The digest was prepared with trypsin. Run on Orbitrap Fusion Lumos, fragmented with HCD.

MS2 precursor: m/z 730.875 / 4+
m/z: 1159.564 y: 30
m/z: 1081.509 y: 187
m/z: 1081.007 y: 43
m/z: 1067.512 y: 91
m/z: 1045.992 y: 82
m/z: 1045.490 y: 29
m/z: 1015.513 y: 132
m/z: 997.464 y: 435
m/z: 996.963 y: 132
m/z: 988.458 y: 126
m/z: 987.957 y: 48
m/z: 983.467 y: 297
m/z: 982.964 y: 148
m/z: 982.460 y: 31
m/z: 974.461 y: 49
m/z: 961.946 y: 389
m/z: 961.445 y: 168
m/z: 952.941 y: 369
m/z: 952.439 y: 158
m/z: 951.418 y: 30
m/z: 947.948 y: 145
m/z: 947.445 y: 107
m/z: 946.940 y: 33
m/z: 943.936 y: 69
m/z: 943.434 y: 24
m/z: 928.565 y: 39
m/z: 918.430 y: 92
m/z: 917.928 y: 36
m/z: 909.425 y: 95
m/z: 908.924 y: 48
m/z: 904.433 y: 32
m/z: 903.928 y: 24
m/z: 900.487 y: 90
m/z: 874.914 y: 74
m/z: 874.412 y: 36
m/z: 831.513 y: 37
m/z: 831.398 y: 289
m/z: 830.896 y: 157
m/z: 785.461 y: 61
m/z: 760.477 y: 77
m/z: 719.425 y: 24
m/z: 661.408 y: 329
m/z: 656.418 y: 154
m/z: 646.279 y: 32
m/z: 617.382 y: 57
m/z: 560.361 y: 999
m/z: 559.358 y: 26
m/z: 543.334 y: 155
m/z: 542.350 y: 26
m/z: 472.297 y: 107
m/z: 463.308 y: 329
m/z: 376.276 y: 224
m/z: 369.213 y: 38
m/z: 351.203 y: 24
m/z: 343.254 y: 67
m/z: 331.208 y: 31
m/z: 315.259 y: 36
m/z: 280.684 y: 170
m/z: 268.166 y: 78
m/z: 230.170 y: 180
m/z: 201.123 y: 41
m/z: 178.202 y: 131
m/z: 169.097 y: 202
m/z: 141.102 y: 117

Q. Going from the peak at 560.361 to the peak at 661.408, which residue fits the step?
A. For a gap of 101.047, the match is threonine (T), with residue mass 101.048.

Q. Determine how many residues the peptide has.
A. 24 residues.

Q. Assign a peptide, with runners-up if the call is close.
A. {"[+229.1629]-LEAIEDDSGRETDSSSAPAVTPSK[+229.1629]": "very strong, 99%"}

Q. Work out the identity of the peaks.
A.
mz,ion
560.361,y3
952.941,b16-NH3++
463.308,y2
661.408,y4
831.398,b13++ iso1
376.276,y1
169.097,internal AP
230.170,tag ion
280.684,y3++
961.445,b16++
952.439,b16-H2O++
830.896,b13++
543.334,b3
656.418,b4
1015.513,b7
996.963,b17++
988.458,b17-NH3++
141.102,internal AP-CO
472.297,b2
909.425,b15-H2O++ iso1
900.487,b6
268.166,internal PAV
760.477,y5
874.914,b14++ iso1
343.254,b1
785.461,b5
987.957,b17-H2O++
908.924,b15-H2O++
1081.007,b19++
201.123,internal VT
928.565,y7
369.213,internal PAVT
831.513,y6
315.259,a1
874.412,b14++
917.928,b15++
331.208,y4++
1159.564,b9
1045.490,b18++
542.350,y3-H2O

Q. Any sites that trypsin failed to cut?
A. Cleavage did not occur after R10; the total is 1.